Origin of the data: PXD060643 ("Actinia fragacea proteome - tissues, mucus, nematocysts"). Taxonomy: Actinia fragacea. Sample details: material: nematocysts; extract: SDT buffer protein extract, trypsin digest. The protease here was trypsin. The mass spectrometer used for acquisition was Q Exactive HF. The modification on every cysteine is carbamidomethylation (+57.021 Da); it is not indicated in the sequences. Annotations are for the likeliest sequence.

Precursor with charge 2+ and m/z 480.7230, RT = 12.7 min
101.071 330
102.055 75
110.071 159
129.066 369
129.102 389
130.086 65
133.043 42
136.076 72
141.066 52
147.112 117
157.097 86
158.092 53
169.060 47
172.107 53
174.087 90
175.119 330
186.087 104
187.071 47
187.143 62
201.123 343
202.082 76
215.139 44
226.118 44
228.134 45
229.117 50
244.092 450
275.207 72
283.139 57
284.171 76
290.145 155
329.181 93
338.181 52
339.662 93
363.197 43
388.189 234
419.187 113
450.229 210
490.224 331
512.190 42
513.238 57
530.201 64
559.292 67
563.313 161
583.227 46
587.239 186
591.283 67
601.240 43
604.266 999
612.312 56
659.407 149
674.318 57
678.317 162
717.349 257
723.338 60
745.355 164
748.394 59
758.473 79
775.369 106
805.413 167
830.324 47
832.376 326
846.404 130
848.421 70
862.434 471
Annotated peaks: 175.12 -> y1 +R | 290.15 -> y2 +D | 419.19 -> y3 +E | 490.22 -> y4 +A | 604.27 -> y5 +N | 717.35 -> y6 +I | 832.38 -> y7 +D | 129.07 -> b2 +GA | 244.09 -> b3 +D | 158.09 -> y1-NH3 | 587.24 -> y5-NH3 | 101.07 -> a2 | 186.09 -> internal NA | 187.07 -> internal AD | 201.12 -> internal DI-CO | 228.13 -> internal IN | 229.12 -> internal DI | 102.06 -> imm E
Rank 1: GADINAEDR (prob. 99%)
Modified residues: none
Monoisotopic mass: 959.4308 Da
Explained intensity: 50%
Cleavages seen: 7 of 8
Protein match: Myotrophin-like (LOC116286781, A0A6P8GY91)
Protein positions: 58-66
Neutral mass: 959.431 Da
Probably co-isolated: VGGGQLSSTR, 2+, precursor 481.26. Ions: 157.10 -> b2 | 363.20 -> y3 | 450.23 -> y4 | 563.31 -> y5 | 748.39 -> y7 | 805.41 -> y8 | 862.43 -> y9